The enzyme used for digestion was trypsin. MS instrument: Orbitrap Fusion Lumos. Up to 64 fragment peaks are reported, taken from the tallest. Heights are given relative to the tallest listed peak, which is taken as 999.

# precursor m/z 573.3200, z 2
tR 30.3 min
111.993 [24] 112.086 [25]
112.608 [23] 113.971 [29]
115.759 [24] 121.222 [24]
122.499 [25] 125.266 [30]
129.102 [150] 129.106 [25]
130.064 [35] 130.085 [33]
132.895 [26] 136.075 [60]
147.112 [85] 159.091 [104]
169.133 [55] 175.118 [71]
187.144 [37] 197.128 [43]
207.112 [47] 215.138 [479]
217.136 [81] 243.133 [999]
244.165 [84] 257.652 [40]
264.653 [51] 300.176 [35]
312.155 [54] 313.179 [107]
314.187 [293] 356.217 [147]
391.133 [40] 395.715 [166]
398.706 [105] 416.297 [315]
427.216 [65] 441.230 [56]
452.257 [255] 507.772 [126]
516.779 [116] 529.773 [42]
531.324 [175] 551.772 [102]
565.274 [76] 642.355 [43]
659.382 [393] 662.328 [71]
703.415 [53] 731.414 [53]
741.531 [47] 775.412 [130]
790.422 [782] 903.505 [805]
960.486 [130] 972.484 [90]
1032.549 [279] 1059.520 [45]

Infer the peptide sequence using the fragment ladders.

In neutral form, the 2+ precursor at m/z 573.3200 has a mass of 1144.625 Da.

The y ions, taken from the C-terminus, build up from water plus a proton (19.018):
y1 147.112: +128.094 = K
y3 416.297: +269.185 = a gap, perhaps L/I + R
y4 531.324: +115.027 = D
y5 659.382: +128.058 = Q
y6 790.422: +131.040 = M
y7 903.505: +113.083 = L/I
y8 1032.549: +129.044 = E
Last y ion to MH+: 113.08 = L/I

b ladder (N-terminus first), start = proton (1.007):
b2 243.133: +242.126 = a gap, perhaps E + L/I, or K + N
b3 356.217: +113.084 = L/I

The steps fix LELMQD[gap 269.185]K, where a mass stands for residues that they leave open. L stands for leucine or isoleucine, which have the same mass.

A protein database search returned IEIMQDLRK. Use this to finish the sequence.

LR weighs 269.185, for the gap of 269.185.
Total: 1144.627 Da calculated, 1144.625 Da from the precursor.

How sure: very high, 99%
Annotated peaks: 147.112 y1 | 416.297 y3 | 531.324 y4 | 659.382 y5 | 790.422 y6 | 395.715 y6++ | 903.505 y7 | 452.257 y7++ | 1032.549 y8 | 516.779 y8++ | 243.133 b2 | 356.217 b3 | 129.102 y1-H2O | 130.085 y1-NH3 | 257.652 y4-NH3++ | 642.355 y5-NH3 | 507.772 y8-H2O++ | 215.138 a2 | 112.086 immonium R-NH3